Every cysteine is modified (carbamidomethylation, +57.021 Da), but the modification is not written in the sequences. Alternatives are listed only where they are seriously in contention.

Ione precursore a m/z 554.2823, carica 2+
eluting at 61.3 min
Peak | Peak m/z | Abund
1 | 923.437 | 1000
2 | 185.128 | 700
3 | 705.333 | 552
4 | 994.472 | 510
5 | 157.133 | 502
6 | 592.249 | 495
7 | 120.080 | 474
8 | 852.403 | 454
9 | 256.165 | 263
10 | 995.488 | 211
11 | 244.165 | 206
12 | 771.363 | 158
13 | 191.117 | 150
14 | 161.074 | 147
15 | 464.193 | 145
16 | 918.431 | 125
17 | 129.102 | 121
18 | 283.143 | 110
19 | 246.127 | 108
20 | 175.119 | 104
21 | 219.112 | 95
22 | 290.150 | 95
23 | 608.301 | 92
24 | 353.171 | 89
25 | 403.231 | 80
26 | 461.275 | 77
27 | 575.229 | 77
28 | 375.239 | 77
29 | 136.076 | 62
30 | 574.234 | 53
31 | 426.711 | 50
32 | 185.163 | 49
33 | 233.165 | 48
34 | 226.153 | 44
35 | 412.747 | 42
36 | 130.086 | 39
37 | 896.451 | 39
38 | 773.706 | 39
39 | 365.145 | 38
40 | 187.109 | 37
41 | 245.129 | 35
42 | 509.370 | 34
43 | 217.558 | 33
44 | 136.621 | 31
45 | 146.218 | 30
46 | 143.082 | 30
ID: IAAFLQCER
P(correct): 99%
Alternatives: -
Precursor mass error: -3.8 ppm
From protein: Glutathione S-transferase (Gstm3, G3ILF1)
Stretches of unproven order: C7-E8
Ions assigned:
923.437  y7
185.128  b2
705.333  y5
994.472  y8
157.133  a2
592.249  y4
120.080  imm F
852.403  y6
256.165  b3
191.117  internal-AF-CO
464.193  y3
175.119  y1
219.112  internal-AF
290.150  internal-AAF
353.171  y5++
403.231  b4
575.229  y4-NH3
375.239  a4
574.234  y4-H2O
143.082  internal-AA

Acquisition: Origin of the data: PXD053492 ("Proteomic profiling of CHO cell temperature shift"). Biological source: Cricetulus griseus. Sample details: strain: CHO-K1 (monoclonal antibody producing); material: cells; medium: SFM-II; treatment: temperature shift to 31 °C. Enzyme used for proteolysis: trypsin. Instrument: Orbitrap Eclipse (fragmentation by HCD).